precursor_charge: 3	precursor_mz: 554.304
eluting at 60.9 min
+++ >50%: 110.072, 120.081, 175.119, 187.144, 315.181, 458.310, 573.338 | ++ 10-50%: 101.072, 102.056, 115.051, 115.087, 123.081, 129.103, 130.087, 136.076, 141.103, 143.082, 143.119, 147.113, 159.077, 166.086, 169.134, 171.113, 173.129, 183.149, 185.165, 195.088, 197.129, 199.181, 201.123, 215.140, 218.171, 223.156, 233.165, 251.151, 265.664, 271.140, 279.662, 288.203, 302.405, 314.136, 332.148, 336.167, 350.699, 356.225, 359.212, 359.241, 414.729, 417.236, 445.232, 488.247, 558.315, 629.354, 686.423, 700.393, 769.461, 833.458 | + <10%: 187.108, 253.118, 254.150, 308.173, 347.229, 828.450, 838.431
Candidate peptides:
  HGHLIAAQM(+15.99)LDVAIR (firm, 99%)
Chemical formula: C72H121N23O20S
Theoretical neutral mass: 1659.8879 Da
Explained intensity: 57%
Bonds covered: 13 of 14
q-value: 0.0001
Protein match: AP-3 complex subunit delta-1 (AP3D1, O14617)
Location: 433-447
Taxon: Homo sapiens
Order not shown by the fragments: H1-G2
Ion assignments: 175.119 (y1), 288.203 (y2), 359.241 (y3), 458.310 (y4), 573.338 (y5), 686.423 (y6), 833.458 (y7), 417.236 (y7^2), 195.088 (b2), 332.148 (b3), 445.232 (b4), 558.315 (b5), 279.662 (b5^2), 629.354 (b6), 315.181 (b6^2), 700.393 (b7), 350.699 (b7^2), 828.450 (b8), 414.729 (b8^2), 488.247 (b9^2), 769.461 (y7-CH4SO), 314.136 (b3-H2O), 115.087 (internal AA-CO), 143.082 (internal AA), 143.119 (internal VA-CO), 171.113 (internal VA), 223.156 (internal HL-CO), 251.151 (internal HL), 271.140 (internal AAQ), 308.173 (internal GHL), 101.072 (imm(Q)), 110.072 (imm(H))

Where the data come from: This one is from Homo sapiens. Conditions of this sample: strain: U2OS; material: cells; treatment: MG132 (proteasome inhibitor); dose: 10 µM; time: 4 h; medium: DMEM with 10% fetal bovine serum; extract: diGly (K-ε-GG) antibody enrichment; fraction: pool P2. The proteins were cleaved with trypsin. Instrument used: Q Exactive. Fragmentation used: HCD.